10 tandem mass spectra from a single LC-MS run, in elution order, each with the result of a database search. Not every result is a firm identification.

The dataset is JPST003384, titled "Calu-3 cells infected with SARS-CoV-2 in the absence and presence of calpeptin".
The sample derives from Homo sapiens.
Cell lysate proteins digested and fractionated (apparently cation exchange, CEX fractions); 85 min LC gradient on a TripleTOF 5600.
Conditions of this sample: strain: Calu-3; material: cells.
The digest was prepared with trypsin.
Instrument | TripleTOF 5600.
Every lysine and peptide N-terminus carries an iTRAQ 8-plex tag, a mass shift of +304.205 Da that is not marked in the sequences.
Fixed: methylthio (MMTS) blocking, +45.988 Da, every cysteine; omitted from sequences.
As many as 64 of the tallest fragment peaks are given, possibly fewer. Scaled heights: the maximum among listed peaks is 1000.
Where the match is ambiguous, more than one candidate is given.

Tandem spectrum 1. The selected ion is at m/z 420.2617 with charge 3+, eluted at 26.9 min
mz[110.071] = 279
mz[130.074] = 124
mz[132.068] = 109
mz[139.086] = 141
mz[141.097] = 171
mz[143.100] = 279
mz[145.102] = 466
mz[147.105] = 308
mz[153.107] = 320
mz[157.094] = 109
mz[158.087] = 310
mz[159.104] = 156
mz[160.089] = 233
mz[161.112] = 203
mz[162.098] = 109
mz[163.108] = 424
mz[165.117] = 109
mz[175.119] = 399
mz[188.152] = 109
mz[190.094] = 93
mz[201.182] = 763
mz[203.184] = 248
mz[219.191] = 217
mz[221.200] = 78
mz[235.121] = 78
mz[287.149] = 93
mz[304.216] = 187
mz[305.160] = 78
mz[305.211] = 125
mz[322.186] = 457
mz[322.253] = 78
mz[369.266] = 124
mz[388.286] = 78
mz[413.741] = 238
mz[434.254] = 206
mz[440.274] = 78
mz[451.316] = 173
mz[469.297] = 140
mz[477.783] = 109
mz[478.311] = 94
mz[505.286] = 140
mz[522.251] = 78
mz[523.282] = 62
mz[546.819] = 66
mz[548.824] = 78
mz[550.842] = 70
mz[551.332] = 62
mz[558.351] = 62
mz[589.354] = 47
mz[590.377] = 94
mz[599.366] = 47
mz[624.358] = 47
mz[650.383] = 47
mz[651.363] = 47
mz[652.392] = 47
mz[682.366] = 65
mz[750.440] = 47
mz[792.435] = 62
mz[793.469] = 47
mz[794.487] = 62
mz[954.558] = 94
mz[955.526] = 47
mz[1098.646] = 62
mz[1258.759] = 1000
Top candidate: none found

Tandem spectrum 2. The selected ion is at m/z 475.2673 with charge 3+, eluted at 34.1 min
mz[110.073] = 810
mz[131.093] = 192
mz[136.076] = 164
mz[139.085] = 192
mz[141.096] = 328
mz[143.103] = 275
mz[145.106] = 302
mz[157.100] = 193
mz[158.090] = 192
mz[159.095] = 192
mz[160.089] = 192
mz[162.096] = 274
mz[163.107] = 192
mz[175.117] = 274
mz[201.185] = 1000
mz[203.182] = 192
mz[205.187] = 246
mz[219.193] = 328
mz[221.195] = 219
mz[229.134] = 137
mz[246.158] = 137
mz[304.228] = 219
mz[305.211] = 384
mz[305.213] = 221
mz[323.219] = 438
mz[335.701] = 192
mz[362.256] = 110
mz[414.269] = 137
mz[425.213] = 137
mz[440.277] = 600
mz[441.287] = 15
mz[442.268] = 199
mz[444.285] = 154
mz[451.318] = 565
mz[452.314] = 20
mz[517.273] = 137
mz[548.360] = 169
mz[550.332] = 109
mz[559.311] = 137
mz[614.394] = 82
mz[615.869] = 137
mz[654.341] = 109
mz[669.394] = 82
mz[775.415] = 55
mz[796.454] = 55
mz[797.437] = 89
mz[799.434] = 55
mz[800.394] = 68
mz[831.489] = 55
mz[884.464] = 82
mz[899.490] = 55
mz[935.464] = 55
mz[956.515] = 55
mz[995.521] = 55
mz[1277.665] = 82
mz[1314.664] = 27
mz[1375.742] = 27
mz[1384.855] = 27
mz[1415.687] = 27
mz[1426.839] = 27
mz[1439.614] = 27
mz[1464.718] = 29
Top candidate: unassigned

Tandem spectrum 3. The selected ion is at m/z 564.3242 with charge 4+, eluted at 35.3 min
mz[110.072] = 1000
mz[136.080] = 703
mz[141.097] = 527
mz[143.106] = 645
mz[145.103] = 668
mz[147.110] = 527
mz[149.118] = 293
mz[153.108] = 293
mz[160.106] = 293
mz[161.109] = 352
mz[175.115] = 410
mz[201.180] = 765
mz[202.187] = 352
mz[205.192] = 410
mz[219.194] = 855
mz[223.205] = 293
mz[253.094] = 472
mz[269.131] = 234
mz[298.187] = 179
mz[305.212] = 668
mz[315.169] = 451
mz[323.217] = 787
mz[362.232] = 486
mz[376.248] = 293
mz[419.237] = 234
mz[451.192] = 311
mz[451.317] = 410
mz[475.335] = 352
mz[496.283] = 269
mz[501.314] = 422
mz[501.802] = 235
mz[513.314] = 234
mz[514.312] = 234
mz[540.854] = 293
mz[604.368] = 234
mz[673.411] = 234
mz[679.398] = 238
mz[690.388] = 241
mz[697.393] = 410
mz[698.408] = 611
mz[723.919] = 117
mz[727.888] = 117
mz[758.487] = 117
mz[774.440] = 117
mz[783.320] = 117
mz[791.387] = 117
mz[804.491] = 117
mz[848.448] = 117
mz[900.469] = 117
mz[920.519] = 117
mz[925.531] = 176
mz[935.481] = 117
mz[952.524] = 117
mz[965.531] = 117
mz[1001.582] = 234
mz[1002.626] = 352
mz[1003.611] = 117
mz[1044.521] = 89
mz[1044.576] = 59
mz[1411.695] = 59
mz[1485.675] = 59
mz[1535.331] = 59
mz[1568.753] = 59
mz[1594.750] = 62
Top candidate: unknown

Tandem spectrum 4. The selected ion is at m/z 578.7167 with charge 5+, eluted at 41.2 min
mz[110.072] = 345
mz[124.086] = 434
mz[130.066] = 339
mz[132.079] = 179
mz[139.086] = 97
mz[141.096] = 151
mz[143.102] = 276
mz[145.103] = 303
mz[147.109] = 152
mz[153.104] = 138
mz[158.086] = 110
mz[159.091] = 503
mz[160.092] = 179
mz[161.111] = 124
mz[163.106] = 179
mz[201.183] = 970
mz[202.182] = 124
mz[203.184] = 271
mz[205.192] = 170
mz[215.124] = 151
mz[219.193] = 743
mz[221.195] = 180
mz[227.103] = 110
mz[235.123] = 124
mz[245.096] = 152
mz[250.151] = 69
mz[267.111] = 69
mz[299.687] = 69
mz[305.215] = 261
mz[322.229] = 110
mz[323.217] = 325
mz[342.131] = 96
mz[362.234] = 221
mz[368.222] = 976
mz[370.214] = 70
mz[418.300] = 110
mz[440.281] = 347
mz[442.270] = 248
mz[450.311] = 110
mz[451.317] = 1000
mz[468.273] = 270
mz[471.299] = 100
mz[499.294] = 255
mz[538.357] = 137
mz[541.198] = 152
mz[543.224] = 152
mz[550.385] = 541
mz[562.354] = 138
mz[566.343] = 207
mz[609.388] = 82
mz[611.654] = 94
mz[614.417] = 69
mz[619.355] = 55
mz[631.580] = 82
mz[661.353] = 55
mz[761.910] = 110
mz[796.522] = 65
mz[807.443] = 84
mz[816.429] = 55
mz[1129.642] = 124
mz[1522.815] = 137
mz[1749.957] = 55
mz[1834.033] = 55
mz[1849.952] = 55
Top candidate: no confident match

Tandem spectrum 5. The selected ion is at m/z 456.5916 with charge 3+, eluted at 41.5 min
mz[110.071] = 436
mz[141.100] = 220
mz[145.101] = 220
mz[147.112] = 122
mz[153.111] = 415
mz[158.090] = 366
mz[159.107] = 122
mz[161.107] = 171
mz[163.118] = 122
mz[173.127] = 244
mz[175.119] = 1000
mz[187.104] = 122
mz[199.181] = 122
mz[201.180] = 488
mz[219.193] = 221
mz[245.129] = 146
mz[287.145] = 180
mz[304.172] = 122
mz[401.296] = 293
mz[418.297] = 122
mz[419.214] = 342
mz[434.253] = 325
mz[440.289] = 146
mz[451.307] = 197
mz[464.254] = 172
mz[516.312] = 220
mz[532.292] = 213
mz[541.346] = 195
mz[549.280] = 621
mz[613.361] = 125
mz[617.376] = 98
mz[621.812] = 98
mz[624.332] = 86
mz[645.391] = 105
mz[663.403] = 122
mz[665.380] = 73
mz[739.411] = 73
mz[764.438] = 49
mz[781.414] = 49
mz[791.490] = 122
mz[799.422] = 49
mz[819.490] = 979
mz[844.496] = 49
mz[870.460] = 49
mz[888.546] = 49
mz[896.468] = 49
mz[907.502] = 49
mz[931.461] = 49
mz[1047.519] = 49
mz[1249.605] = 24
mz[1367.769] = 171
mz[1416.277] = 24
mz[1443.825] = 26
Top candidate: EDFRDLIR [0.55]
Fragment annotation:
175.119: y1+
516.312: y4+
434.253: b1+
549.280: b2+
158.090: y1-NH3+

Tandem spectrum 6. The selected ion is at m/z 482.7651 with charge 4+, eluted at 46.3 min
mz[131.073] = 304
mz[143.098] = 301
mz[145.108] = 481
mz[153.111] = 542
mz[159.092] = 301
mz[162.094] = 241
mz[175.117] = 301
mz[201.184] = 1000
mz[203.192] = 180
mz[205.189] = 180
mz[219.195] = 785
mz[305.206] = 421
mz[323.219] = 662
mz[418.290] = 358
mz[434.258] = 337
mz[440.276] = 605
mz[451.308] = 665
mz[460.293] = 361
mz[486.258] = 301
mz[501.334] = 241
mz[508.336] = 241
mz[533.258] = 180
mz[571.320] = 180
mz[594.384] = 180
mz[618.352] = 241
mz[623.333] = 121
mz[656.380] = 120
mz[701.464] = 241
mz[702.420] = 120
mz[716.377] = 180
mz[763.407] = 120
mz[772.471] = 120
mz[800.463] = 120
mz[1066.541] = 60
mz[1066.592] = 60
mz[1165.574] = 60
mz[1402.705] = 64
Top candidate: no confident match

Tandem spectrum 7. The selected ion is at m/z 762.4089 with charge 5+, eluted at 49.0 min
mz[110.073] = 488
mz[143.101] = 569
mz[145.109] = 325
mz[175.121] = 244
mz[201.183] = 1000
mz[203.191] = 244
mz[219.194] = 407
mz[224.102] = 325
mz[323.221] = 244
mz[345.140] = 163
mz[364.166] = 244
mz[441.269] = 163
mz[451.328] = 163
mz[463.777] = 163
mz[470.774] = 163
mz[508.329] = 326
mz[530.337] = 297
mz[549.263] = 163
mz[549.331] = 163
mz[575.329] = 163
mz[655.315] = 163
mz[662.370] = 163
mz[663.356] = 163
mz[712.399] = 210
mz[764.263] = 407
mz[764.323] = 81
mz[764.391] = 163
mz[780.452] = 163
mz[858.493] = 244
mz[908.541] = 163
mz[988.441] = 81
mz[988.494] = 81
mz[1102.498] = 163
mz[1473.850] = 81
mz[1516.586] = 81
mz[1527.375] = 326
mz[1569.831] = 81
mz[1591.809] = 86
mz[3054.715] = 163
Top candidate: none found

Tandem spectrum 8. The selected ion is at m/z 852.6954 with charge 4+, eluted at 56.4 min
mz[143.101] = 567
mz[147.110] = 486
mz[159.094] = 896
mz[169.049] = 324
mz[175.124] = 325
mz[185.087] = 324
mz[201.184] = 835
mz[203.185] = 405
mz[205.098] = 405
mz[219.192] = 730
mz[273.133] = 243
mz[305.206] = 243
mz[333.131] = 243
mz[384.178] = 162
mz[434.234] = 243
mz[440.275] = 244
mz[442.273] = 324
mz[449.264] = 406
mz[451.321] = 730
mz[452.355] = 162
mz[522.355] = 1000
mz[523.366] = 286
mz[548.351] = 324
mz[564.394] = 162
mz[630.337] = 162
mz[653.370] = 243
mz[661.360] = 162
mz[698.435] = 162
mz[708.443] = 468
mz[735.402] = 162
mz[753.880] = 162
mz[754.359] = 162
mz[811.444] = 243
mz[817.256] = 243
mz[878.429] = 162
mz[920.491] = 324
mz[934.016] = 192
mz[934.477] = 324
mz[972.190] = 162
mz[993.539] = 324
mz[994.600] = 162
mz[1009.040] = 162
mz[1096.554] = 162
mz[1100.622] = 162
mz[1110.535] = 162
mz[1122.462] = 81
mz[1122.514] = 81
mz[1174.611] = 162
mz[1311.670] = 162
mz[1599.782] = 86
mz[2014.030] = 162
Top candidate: unknown

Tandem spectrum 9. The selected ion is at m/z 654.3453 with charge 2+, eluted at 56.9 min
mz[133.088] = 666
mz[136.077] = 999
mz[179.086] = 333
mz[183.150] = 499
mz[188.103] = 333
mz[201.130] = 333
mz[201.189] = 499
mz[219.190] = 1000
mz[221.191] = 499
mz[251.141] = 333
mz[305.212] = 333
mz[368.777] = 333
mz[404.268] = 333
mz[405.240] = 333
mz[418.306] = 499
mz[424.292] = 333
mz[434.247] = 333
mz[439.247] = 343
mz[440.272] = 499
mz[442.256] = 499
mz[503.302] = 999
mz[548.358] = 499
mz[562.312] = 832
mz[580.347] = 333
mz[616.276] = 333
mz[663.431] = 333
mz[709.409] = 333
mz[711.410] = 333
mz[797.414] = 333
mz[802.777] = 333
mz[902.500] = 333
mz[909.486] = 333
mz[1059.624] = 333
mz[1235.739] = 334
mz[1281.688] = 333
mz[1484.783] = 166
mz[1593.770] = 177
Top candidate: unidentified

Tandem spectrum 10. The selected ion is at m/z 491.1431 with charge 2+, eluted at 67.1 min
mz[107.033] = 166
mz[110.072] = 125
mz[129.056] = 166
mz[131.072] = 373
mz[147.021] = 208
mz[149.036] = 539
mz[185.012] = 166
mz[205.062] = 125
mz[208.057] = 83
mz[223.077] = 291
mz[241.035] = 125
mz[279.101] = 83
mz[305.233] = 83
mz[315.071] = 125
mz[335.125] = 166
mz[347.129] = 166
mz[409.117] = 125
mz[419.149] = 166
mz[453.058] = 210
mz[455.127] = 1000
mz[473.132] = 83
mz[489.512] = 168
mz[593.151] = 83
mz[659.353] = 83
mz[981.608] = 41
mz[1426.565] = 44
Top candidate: no reliable match